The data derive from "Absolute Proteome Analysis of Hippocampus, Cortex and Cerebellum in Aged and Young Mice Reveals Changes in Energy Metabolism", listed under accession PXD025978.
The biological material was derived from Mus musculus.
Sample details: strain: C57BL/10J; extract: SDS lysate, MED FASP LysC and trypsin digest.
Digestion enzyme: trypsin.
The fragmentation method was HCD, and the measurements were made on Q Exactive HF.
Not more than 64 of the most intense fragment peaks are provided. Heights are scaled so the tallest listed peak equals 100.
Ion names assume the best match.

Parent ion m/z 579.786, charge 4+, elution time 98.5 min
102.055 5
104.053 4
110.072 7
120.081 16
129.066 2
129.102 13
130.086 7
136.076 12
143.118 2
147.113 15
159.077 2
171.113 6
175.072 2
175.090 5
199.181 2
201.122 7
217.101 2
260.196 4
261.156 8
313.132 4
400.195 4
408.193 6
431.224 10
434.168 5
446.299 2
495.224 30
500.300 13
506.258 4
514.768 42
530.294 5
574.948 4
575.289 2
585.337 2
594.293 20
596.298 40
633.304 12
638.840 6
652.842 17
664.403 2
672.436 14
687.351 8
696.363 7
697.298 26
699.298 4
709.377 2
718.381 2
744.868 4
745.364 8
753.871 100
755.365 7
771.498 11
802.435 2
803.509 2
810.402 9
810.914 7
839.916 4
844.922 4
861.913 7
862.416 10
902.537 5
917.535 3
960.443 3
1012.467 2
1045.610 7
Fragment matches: Imm-E = 102.055, Imm-M = 104.053, Imm-F = 120.081, y1-H2O = 129.102, y1-NH3 = 130.086, Imm-Y = 136.076, y1 = 147.113, int LS = 201.122, int LC = 217.101, y2 = 261.156, b3 = 400.195, y3 = 408.193, y4-CH4SO = 431.224, y4 = 495.224, b8-NH3^2+ = 506.258, b8^2+ = 514.768, y5-CH4SO = 530.294, b14^3+ = 574.948, y5 = 594.293, b9^2+ = 596.298, y6-CH4SO = 633.304, b10^2+ = 652.842, b11-H2O^2+ = 687.351, b11^2+ = 696.363, y6 = 697.298, b12-H2O^2+ = 744.868, b12-NH3^2+ = 745.364, b12^2+ = 753.871, b14^2+ = 861.913, b14^2+ iso1 = 862.416
Possible identities:
#1 NREPRFLDYLSDLCVSM[Oxidation]NK (near certain)
Modified residues: oxidation on M17
Molecular formula: C99H158N28O32S2
Calculated monoisotopic mass: 2315.1038 Da
Share of listed intensity explained: 75%
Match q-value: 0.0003
Source protein: Inositol 1,4,5-trisphosphate-gated calcium channel ITPR1 (Itpr1, P11881)
Protein positions: 625-643
Order not shown by the fragments: N1-E3, P4-D8